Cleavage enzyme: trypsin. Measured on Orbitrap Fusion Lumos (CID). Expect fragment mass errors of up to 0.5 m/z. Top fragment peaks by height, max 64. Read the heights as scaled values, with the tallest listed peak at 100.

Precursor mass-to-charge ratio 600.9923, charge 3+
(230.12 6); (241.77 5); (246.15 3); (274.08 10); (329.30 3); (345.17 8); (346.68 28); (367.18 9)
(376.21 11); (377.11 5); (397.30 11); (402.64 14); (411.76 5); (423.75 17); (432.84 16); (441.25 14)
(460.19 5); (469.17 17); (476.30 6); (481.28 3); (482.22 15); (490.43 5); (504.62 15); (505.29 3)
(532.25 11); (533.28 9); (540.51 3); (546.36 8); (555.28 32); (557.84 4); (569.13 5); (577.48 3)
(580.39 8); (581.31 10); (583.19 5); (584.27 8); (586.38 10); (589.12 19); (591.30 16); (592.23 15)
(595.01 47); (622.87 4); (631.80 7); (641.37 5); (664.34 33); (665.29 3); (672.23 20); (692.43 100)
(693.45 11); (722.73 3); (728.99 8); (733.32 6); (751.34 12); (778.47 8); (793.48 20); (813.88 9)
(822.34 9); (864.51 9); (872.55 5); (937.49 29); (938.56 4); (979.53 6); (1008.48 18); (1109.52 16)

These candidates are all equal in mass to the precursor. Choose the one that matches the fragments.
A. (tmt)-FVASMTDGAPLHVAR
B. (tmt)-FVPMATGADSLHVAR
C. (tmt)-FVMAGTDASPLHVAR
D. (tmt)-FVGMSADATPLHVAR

The answer is D. b and y ion matches: 14 for A, 10 for B, 13 for C and 26 for D.

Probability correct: 99%
Interpreted peaks: 241.77 = y(4) 2+ | 246.15 = y(2) | 345.17 = y(3) | 346.68 = y(6) 2+ | 376.21 = b(5) 2+ | 397.30 = y(7) 2+ | 423.75 = y(8)-H2O 2+ or y(12) 3+ | 432.84 = y(8) 2+ | 460.19 = b(7)-H2O 2+ | 469.17 = b(7) 2+ | 476.30 = b(2) | 481.28 = y(9)-H2O 2+ | 482.22 = y(4) | 490.43 = y(9) 2+ | 504.62 = b(8) 2+ | 505.29 = a(3) | 546.36 = b(9)-H2O 2+ | 555.28 = b(9) 2+ | 664.34 = b(4) | 665.29 = b(4) isotope | 692.43 = y(6) | 693.45 = y(6) isotope | 728.99 = b(12) 2+ | 733.32 = b(5)-H2O | 751.34 = b(5) | 778.47 = b(13) 2+ | 793.48 = y(7) | 813.88 = b(14) 2+ | 822.34 = b(6) | 864.51 = y(8) | 937.49 = b(7) | 938.56 = b(7) isotope | 979.53 = y(9) | 1008.48 = b(8) | 1109.52 = b(9)